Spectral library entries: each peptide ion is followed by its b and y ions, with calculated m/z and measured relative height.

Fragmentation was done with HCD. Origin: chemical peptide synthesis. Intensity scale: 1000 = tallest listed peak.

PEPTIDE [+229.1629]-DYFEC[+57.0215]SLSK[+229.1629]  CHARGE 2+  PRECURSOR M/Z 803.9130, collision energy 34
	345.197; 1000 = b1
	376.276; 440 = y1
	463.308; 550 = y2
	508.260; 490 = b2
	576.392; 190 = y3
	655.329; 320 = b3
	663.424; 290 = y4
	784.371; 430 = b4
	823.455; 410 = y5
	944.402; 140 = b5
	952.497; 230 = y6
	1031.434; 170 = b6
	1099.566; 160 = y7
	1144.518; 100 = b7
	1231.550; 70 = b8
	1262.629; 140 = y8

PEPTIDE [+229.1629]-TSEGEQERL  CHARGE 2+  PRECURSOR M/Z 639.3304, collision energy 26
	288.203; 520 = y2
	331.218; 300 = b1
	418.250; 130 = b2
	545.304; 510 = y4
	547.292; 670 = b3
	573.783; 1000 = b8²⁺
	604.314; 140 = b4
	731.368; 510 = y6
	733.357; 860 = b5
	860.411; 60 = y7
	861.415; 380 = b6
	947.443; 320 = y8
	990.458; 570 = b7

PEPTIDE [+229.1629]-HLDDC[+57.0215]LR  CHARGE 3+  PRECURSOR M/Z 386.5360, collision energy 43
	175.119; 560 = y1
	184.118; 240 = b1²⁺
	288.203; 150 = y2
	298.174; 70 = b3²⁺
	355.687; 20 = b4²⁺
	367.229; 1000 = b1
	448.234; 340 = y3
	480.313; 30 = b2
	563.261; 150 = y4
	595.340; 30 = b3
	678.288; 110 = y5
	710.367; 20 = b4

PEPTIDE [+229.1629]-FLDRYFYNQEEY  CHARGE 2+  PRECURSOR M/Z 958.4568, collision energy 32
	182.081; 130 = y1
	311.124; 30 = y2
	377.239; 190 = b1
	440.166; 20 = y3
	490.323; 70 = b2
	536.295; 80 = b6²⁺
	568.225; 20 = y4
	605.350; 450 = b3
	617.827; 80 = b7²⁺
	674.848; 210 = b8²⁺
	682.268; 30 = y5
	738.877; 380 = b9²⁺
	761.451; 60 = b4
	803.399; 920 = b10²⁺
	867.920; 1000 = b11²⁺
	924.514; 30 = b5
	1071.583; 70 = b6
	1234.646; 50 = b7
	1311.564; 130 = y9
	1348.689; 50 = b8
	1426.591; 30 = y10
	1476.747; 20 = b9
	1539.675; 20 = y11
	1605.790; 10 = b10

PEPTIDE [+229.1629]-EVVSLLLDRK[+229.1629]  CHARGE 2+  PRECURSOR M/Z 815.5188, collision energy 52
	359.213; 1000 = b1
	376.276; 250 = y1
	458.281; 430 = b2
	532.377; 150 = y2
	557.350; 230 = b3
	644.382; 270 = b4
	757.466; 70 = b5
	870.550; 20 = b6

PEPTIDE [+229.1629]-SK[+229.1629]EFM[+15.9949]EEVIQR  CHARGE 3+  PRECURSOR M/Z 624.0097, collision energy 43
	175.119; 1000 = y1
	303.178; 143 = y2
	317.202; 143 = b1
	337.734; 102 = b2²⁺
	402.255; 623 = b3²⁺
	416.262; 122 = y3
	475.789; 347 = b4²⁺
	515.330; 275 = y4
	549.307; 71 = b5²⁺
	613.828; 71 = b6²⁺
	644.373; 184 = y5
	678.349; 133 = b7²⁺
	727.884; 31 = b8²⁺
	773.415; 112 = y6
	803.503; 20 = b3
	848.455; 10 = b10²⁺
	950.571; 20 = b4

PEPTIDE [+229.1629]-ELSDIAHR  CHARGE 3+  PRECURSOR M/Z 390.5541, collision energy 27
	156.593; 90 = y2²⁺
	175.119; 250 = y1
	192.111; 90 = y3²⁺
	248.653; 110 = y4²⁺
	306.167; 10 = y5²⁺
	312.178; 340 = y2
	383.215; 1000 = y3
	496.299; 110 = y4
	498.272; 20 = b7²⁺
	559.329; 10 = b3
	611.326; 50 = y5
	674.356; 210 = b4
	787.440; 20 = b5
	858.477; 10 = b6

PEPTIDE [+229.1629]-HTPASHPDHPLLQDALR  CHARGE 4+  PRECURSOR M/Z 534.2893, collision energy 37
	175.119; 590 = y1
	184.118; 30 = b1²⁺
	288.203; 130 = y2
	318.687; 50 = b4²⁺
	359.240; 420 = y3
	362.203; 70 = b5²⁺
	367.229; 310 = b1
	403.870; 110 = b9³⁺
	430.732; 130 = b6²⁺
	436.221; 60 = b10³⁺
	468.277; 340 = b2
	471.253; 70 = y12³⁺
	474.267; 320 = y4
	531.806; 70 = y9²⁺
	536.772; 570 = b8²⁺
	602.326; 620 = y5
	605.302; 890 = b9²⁺
	636.367; 190 = b4
	637.846; 150 = y11²⁺
	653.828; 80 = b10²⁺
	710.370; 70 = b11²⁺
	715.410; 1000 = y6
	723.399; 320 = b5
	785.410; 80 = y14²⁺
	828.494; 230 = y7
	860.458; 250 = b6
	925.547; 410 = y8
	1062.605; 70 = y9
	1072.537; 80 = b8
	1274.685; 50 = y11

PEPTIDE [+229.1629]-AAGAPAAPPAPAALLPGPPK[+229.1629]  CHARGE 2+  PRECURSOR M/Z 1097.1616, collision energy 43
	301.207; 270 = b1
	372.244; 280 = b2
	376.276; 410 = y1
	429.266; 690 = b3
	473.328; 350 = y2
	500.303; 1000 = b4
	570.381; 590 = y3
	597.356; 140 = b5
	627.403; 280 = y4
	668.393; 650 = b6
	724.456; 750 = y5
	727.950; 10 = y13²⁺
	739.430; 600 = b7
	836.483; 20 = b8
	837.540; 60 = y6
	1004.573; 40 = b10
	1189.751; 10 = y10

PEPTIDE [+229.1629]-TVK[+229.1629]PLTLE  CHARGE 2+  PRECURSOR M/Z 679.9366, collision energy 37
	148.060; 40 = y1
	261.145; 60 = y2
	331.218; 400 = b1
	362.192; 30 = y3
	430.286; 220 = b2
	442.802; 80 = b4²⁺
	499.344; 570 = b5²⁺
	549.868; 1000 = b6²⁺
	572.329; 130 = y5
	606.410; 420 = b7²⁺
	787.544; 140 = b3
	929.587; 120 = y6
	997.681; 30 = b5
	1098.729; 30 = b6